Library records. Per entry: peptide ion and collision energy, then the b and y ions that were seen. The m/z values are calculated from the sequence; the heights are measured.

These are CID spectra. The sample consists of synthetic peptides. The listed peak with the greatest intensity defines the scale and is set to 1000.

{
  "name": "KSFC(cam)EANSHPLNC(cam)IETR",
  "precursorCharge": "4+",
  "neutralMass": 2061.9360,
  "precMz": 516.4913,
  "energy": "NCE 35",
  "masses": [175.1190,182.1050,203.1082,216.1343,259.6503,262.1203,276.1666,326.6416,339.6656,362.1602,363.2027,405.2092,419.1816,424.5328,447.5507,453.2291,462.5471,462.6976,471.2297,518.2933,531.2271,570.2849,579.7535,596.5995,613.8010,616.6103,630.2820,636.2955,645.6210,652.2759,670.8224,678.3239,693.3170,706.3410,723.3130,770.8622,773.3323,792.3669,829.8743,837.3560,905.4509,924.3880,924.4118,967.9278,1002.5037,1061.4469],
  "heights": [23,1,12,3,21,4,125,17,32,33,9,1000,13,9,9,10,75,75,18,1,12,6,9,26,15,13,18,40,22,34,43,14,107,18,6,11,707,1,30,4,3,2,2,1,1,1],
  "assignment": ["y_1","b_3^2","y_3^2","b_2","y_4^2","b_4^2","y_2","b_5^2","y_5^2","b_6^2","b_3","y_3","b_7^2","b_11^3","y_11^3","y_7^2","b_12^3","b_8^2","y_12^3","y_4","b_9^2","y_9^2","b_10^2","b_15^3","y_10^2","y_15^3","b_16^3","b_11^2","y_16^3","b_5","y_11^2","y_5","b_12^2","y_12^2","b_6","y_13^2","b_13^2","y_6","b_14^2","b_7","y_7","b_8","y_15^2","y_16^2","y_8","b_9"]
}

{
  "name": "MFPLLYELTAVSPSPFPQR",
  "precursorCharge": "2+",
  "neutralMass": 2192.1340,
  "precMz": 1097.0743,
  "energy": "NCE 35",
  "masses": [376.1689,400.2303,489.2530,543.2905,547.2987,602.3371,644.3515,731.3835,765.4004,796.4094,828.4363,909.4935,915.4683,958.0198,1007.5270,1014.5367,1031.5541,1085.5739,1108.5747,1179.6118,1186.6215,1278.6803,1299.7056,1365.7123,1428.7482,1462.7650,1549.7971,1591.8115,1704.8955,1793.9182,1890.9711],
  "heights": [4,47,6,4,14,19,36,12,30,8,484,5,1000,49,81,196,22,101,23,106,80,498,35,180,31,7,23,18,2,44,3],
  "assignment": ["b_3","y_3","b_4","y_10^2","y_4","b_5","y_5","y_6","b_6","y_14^2","y_7","y_16^2","y_8","y_17^2","b_8","y_9","y_18^2","y_10","b_9","b_10","y_11","b_11","y_12","b_12","y_13","b_13","b_14","y_14","y_15","b_16","b_17"]
}

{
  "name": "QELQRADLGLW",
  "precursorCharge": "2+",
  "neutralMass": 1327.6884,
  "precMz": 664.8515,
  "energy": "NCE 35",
  "masses": [205.0972,258.1085,318.1812,328.1797,371.1925,375.2027,421.2118,477.7538,488.2867,499.2511,506.2645,536.3009,562.8066,600.8222,603.3137,674.3508,726.3893,830.4519,841.4163,954.5003,958.5105,1011.5218,1071.5946,1124.6058,1200.6372],
  "heights": [282,43,150,2,65,138,13,34,195,151,350,26,1000,7,56,15,94,120,181,349,77,209,115,346,6],
  "assignment": ["y_1","b_2","y_2","b_5^2","b_3","y_3","b_7^2","b_8^2","y_4","b_4","b_9^2","y_9^2","b_10^2","y_10^2","y_5","y_6","b_6","y_7","b_7","b_8","y_8","b_9","y_9","b_10","y_10"]
}

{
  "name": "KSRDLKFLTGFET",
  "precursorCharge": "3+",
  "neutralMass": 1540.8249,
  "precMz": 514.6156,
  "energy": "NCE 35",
  "masses": [216.1343,244.1348,249.1081,300.6768,364.7243,372.2354,396.1765,438.2585,453.1980,487.2623,494.8005,528.2922,545.3244,554.2457,573.8351,585.8057,600.3464,647.3693,663.8563,667.3297,711.8906,728.4413,814.3981,875.5098,942.4931,988.5938,1055.5771,1089.6415,1146.6630,1170.6041],
  "heights": [1,12,15,4,46,3,3,15,6,96,108,6,33,12,56,2,17,245,2,5,1000,9,4,2,1,2,4,1,1,1],
  "assignment": ["b_2","b_4^2","y_2","b_5^2","b_6^2","b_3","y_3","b_7^2","y_4","b_4","b_8^2","y_9^2","b_9^2","y_5","b_10^2","y_10^2","b_5","b_11^2","y_11^2","y_6","b_12^2","b_6","y_7","b_7","y_8","b_8","y_9","b_9","b_10","y_10"]
}

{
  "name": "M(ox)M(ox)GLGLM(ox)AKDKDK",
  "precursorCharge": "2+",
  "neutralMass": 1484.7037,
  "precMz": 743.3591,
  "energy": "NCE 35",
  "masses": [262.1397,295.0781,352.0995,390.2347,465.1836,505.2617,511.2710,522.2051,548.7454,567.8130,596.3237,612.7929,633.3566,635.2891,670.3064,704.3937,782.3245,851.4291,853.3616,964.5132,981.4566,1021.5347,1096.4835,1134.6188,1191.6401,1224.5785,1338.6755,1339.6055],
  "heights": [60,65,35,229,79,161,4,6,23,14,118,47,64,54,1000,137,17,64,22,45,65,217,297,16,110,72,9,72],
  "assignment": ["y_2","b_2","b_3","y_3","b_4","y_4","y_9^2","b_5","b_10^2","y_10^2","y_11^2","b_11^2","y_5","b_6","b_12^2","y_6","b_7","y_7","b_8","y_8","b_9","y_9","b_10","y_10","y_11","b_11","y_12","b_12"]
}

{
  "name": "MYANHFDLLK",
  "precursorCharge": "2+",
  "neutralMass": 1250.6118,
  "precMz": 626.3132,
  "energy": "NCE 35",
  "masses": [260.1969,295.1111,309.1287,318.1918,366.1482,373.2809,386.7213,440.1763,443.7427,479.2613,480.1911,488.3079,496.7184,553.2604,560.7929,617.2501,635.3763,764.3185,772.4352,879.3454,886.4781,957.5153,992.4294,1105.5135,1120.5786],
  "heights": [72,165,8,6,224,257,50,15,39,523,128,117,46,37,582,1000,185,80,278,366,236,577,208,437,97],
  "assignment": ["y_2","b_2","b_5^2","y_5^2","b_3","y_3","y_6^2","b_7^2","y_7^2","y_8^2","b_4","y_4","b_8^2","b_9^2","y_9^2","b_5","y_5","b_6","y_6","b_7","y_7","y_8","b_8","b_9","y_9"]
}

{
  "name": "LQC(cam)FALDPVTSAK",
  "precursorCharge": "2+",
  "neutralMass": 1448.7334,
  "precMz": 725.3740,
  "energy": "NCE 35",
  "masses": [218.1499,242.1499,305.1819,402.1806,406.2296,451.2531,505.2980,549.2490,602.3508,604.8026,620.2861,668.8319,717.3777,733.3702,830.4618,848.3971,901.4989,945.4499,1044.5183,1048.5674,1145.5659,1208.5980,1232.5980,1303.6351],
  "heights": [7,197,39,212,75,2,6,78,526,585,216,78,720,73,666,241,637,1,75,501,62,1000,18,29],
  "assignment": ["y_2","b_2","y_3","b_3","y_4","y_9^2","y_5","b_4","y_6","y_11^2","b_5","y_12^2","y_7","b_6","y_8","b_7","y_9","b_8","b_9","y_10","b_10","y_11","b_11","b_12"]
}

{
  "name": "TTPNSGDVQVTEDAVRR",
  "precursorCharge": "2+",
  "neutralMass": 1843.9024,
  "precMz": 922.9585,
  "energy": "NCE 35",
  "masses": [300.1554,331.2201,414.1983,430.2885,473.2592,501.2303,501.3256,537.2885,558.2518,586.8228,616.3525,644.3362,672.8469,673.2787,716.3630,745.3951,772.3472,773.3844,821.9108,846.4428,872.4346,945.5112,999.4742,1073.5698,1100.5219,1172.6382,1229.5645,1287.6652,1344.5914,1344.6866,1415.6285,1431.7186,1514.6969,1545.7616,1642.8143,1670.7980],
  "heights": [24,63,25,25,32,622,622,73,37,957,175,70,121,43,193,49,182,34,1000,139,132,31,80,75,18,323,8,33,189,189,27,11,17,14,29,177],
  "assignment": ["b_3","y_2","b_4","y_3","y_8^2","b_5","y_4","y_9^2","b_6","y_10^2","y_5","y_11^2","y_12^2","b_7","y_13^2","y_6","b_8","y_14^2","y_15^2","y_7","y_16^2","y_8","b_10","y_9","b_11","y_10","b_12","y_11","b_13","y_12","b_14","y_13","b_15","y_14","y_15","b_16"]
}

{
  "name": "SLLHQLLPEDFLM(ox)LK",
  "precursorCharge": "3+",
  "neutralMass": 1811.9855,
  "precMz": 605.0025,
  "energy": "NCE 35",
  "masses": [201.1234,204.1198,226.1368,260.1969,290.1661,314.2074,334.1960,346.7081,391.7095,403.2502,407.2323,451.7766,456.2308,504.7572,516.2979,520.3163,561.2992,573.8113,579.3250,647.3455,667.3848,681.8705,692.4090,703.8876,750.4000,777.4053,782.4117,805.4930,833.9473,863.4840,902.5458,911.4543,1008.5070,1031.5884,1121.5911,1146.6154,1293.6837,1362.7338],
  "heights": [2,1,1,6,1,1,2,13,4,101,13,17,1,1000,25,27,27,24,6,31,20,2,88,16,3,21,39,363,17,1,1,15,196,2,1,2,1,1],
  "assignment": ["b_2","y_3^2","b_4^2","y_2","b_5^2","b_3","y_5^2","b_6^2","y_6^2","b_7^2","y_3","b_8^2","y_7^2","y_8^2","b_9^2","y_4","y_9^2","b_10^2","b_5","b_11^2","y_5","y_11^2","b_6","b_12^2","y_12^2","b_13^2","y_6","b_7","b_14^2","y_14^2","b_8","y_7","y_8","b_9","y_9","b_10","b_11","y_11"]
}